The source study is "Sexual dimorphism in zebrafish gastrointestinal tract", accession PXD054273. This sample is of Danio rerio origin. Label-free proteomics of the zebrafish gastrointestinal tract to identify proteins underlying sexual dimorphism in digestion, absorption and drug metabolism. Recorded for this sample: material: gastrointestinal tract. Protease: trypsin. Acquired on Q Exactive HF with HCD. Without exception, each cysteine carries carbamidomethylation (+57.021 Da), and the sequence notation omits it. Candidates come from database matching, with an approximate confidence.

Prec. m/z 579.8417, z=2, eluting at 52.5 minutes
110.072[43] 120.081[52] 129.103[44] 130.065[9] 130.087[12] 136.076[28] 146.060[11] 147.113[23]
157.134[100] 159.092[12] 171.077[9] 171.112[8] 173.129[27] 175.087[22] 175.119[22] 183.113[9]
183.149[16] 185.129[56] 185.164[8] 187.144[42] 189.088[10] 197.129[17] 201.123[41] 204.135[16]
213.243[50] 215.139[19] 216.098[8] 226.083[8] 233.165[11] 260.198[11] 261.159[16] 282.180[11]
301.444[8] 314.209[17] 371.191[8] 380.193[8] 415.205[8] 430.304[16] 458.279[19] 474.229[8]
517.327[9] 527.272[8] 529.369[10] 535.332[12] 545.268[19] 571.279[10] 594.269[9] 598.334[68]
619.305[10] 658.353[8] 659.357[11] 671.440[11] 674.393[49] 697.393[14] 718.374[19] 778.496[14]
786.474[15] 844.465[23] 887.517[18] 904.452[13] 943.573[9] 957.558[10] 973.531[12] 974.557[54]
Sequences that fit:
* ALSTDAAVGLLK (high, 99%)
Mods: none
Calculated mass: 1157.6656 Da
Share of listed intensity explained: 29%
Bonds covered: 8 of 11
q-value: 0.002
Source protein: Transportin-3 (tnpo3, Q7ZW13)
Residues: 552-563
Protein's organism: Danio rerio
Fragment assignments: 157.134 a(2) | 185.129 b(2) | 974.557 y(10) | 129.103 y(1)-H2O | 147.113 y(1) | 887.517 y(9) | 430.304 y(4) | 786.474 y(8) | 130.087 y(1)-NH3 | 671.440 y(7) | 260.198 y(2) | 529.369 y(5)